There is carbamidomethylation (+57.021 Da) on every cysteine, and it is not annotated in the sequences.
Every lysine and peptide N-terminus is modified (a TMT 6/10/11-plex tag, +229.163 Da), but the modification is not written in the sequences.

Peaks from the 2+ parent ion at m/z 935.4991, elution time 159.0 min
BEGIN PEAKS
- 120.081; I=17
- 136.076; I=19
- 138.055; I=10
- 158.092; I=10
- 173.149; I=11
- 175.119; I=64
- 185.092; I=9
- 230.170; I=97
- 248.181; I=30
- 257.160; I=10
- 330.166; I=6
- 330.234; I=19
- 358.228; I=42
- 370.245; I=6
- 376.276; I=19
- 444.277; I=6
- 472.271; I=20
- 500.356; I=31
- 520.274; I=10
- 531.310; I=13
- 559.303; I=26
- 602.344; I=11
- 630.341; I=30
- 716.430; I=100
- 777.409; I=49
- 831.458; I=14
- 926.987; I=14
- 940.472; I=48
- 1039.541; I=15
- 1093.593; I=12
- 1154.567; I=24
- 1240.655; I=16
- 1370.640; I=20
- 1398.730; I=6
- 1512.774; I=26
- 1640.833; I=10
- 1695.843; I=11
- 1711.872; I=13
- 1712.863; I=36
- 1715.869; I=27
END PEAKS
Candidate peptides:
  QNSAFYVDSELLVR, probability 99%
Modifications: only the fixed ones
Formula: C81[13C]4H133N20[15N]O26
Theoretical neutral mass: 1868.9835 Da
Precursor mass error: +0.1 ppm
Share of listed intensity explained: 81%
Backbone bonds with an ion: 10 of 13
Protein match: Cell death regulator Aven (AVEN, Q9NQS1)
Organism: Homo sapiens
Precursor neutral mass: 1868.984 Da
Ion assignments:
175.119 y1 +R
500.356 y4 +LLV
716.430 y6 +SE
831.458 y7 +D
1093.593 y9 +YV
1240.655 y10 +F
1398.730 y12 +SA
1512.774 y13 +N
358.228 b1 +Q
472.271 b2 +N
559.303 b3 +S
630.341 b4 +A
777.409 b5 +F
940.472 b6 +Y
1039.541 b7 +V
1154.567 b8 +D
1370.640 b10 +SE
158.092 y1-NH3
257.160 y2-NH3
370.245 y3-NH3
330.234 a1
444.277 a2
531.310 a3
602.344 a4
926.987 parent-NH3++
330.166 internal SEL
120.081 immonium F
136.076 immonium Y
230.170 tag ion

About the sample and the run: The sample under study is from Homo sapiens. The sample: material: lung tissue; clinical group: never-smoker lung adenocarcinoma without EGFR or ALK alteration; extract: tryptic peptides, high-pH reversed-phase fraction, global proteome; fraction: 11. The protease here was trypsin. Fragment spectra were generated by HCD and measured on Q Exactive.